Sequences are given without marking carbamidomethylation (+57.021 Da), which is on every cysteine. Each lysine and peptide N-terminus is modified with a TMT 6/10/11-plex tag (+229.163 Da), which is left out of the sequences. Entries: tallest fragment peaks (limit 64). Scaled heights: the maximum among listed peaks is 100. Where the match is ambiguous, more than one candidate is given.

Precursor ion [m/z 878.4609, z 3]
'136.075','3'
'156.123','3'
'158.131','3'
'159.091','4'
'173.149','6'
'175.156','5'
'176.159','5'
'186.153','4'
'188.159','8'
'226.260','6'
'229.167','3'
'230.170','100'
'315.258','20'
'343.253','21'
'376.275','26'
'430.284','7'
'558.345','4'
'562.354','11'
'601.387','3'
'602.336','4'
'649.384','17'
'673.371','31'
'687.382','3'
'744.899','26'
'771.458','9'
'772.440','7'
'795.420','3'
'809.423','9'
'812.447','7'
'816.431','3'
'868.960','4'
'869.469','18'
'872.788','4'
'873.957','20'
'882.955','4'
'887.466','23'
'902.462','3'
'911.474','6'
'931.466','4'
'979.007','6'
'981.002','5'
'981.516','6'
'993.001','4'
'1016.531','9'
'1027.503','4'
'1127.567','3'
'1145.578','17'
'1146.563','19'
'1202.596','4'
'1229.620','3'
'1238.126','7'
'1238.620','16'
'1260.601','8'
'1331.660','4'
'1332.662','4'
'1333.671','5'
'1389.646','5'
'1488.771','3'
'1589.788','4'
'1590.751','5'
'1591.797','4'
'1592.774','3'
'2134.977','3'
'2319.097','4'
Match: ISQDVDKEDEFGYSWK - almost certain, 99%
Modified residues: only the fixed ones; Calculated mass: 2632.3629 Da; Precursor mass error: -0.8 ppm; Intensity explained: 73%; Observed mass: 2632.361 Da; Residues the ladder does not order: none
Annotation: Imm-Y = 136.075 | Imm-W = 159.091 | intact tag = 230.170 | a1 = 315.258 | b1 = 343.253 | y1 = 376.275 | b2 = 430.284 | b3 = 558.345 | y2 = 562.354 | DKE internal = 602.336 | y3 = 649.384 | b4 = 673.371 | b8²⁺ = 687.382 | b9²⁺ = 744.899 | b5 = 772.440 | y4-NH3 = 795.420 | b10²⁺ = 809.423 | y4 = 812.447 | y5 = 869.469 | parent-NH3³⁺ = 872.788 | y10²⁺ = 873.957 | b11²⁺ = 882.955 | b6 = 887.466 | b12-H2O²⁺ = 902.462 | b12²⁺ = 911.474 | y11²⁺ = 931.466 | y12²⁺ = 981.002 | b13²⁺ = 993.001 | y6 = 1016.531 | b14-H2O²⁺ = 1027.503 | y7-H2O = 1127.567 | y7 = 1145.578 | y8 = 1260.601 | y9 = 1389.646 | b9 = 1488.771

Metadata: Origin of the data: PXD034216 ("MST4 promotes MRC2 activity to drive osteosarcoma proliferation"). The analysed material came from Homo sapiens. Recorded for this sample: strain: SaOS-2; material: osteosarcoma cells; tmt mix: MST4 overexpression and empty vector control, three replicates each. Cleaved with trypsin. Instrument: Orbitrap Fusion; fragmentation: HCD.